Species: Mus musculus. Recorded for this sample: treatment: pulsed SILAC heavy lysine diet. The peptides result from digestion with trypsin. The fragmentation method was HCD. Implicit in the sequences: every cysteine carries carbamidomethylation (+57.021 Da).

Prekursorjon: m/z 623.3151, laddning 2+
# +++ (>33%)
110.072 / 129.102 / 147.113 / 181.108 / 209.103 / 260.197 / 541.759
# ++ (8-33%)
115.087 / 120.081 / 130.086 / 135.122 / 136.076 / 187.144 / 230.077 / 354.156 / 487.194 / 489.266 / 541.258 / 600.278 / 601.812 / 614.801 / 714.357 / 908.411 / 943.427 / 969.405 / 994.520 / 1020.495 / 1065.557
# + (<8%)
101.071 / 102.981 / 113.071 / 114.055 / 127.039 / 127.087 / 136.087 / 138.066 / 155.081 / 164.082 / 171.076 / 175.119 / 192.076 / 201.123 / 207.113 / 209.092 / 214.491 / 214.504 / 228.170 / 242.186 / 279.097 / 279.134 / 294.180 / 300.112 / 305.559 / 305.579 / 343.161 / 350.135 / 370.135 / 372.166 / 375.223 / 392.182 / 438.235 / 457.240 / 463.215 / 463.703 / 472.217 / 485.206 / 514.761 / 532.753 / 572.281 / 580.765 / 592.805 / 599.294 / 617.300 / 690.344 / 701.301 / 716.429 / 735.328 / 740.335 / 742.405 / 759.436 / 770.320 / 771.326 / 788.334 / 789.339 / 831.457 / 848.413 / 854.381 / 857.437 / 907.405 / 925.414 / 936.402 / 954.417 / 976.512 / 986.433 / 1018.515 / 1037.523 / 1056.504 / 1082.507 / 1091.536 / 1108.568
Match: HAYDLR[+0.9840]NDIK
Estimated probability: 90%
Alternative assignments: none
PTMs: citrullination on R6 | Elemental formula: C54H84N16O18 | Calculated mass: 1244.6150 Da | Precursor error: +0.6 ppm | Explained intensity: 61% | Bond coverage: 9 of 9 | Protein: Nebulin (Neb, A0A571BF58) | Residues: 5593-5602 | Taxon: Mus musculus
Matched peaks: [(110.072, "imm H"), (209.103, "b2+"), (129.102, "y1-H2O+"), (147.113, "y1+"), (181.108, "a2+"), (260.197, "y2+"), (489.266, "y4+"), (130.086, "y1-NH3+"), (600.278, "b5+"), (487.194, "b4+"), (354.156, "b3-H2O+"), (614.801, "parent-NH3++"), (1020.495, "y8-NH3+"), (541.258, "b9-H2O++"), (969.405, "b8-NH3+"), (136.076, "imm Y"), (230.077, "internal ND"), (372.166, "b3+"), (1091.536, "y9-NH3+"), (350.135, "internal AYD"), (242.186, "y2-H2O+"), (343.161, "internal NDI"), (986.433, "b8+"), (572.281, "a5+"), (1037.523, "y8+"), (742.405, "y6-NH3+"), (740.335, "b6-NH3+"), (1108.568, "y9+"), (375.223, "y3+"), (759.436, "y6+"), (857.437, "y7-NH3+"), (279.097, "internal YD"), (485.206, "b8-NH3++"), (854.381, "b7-NH3+"), (392.182, "internal YDL")]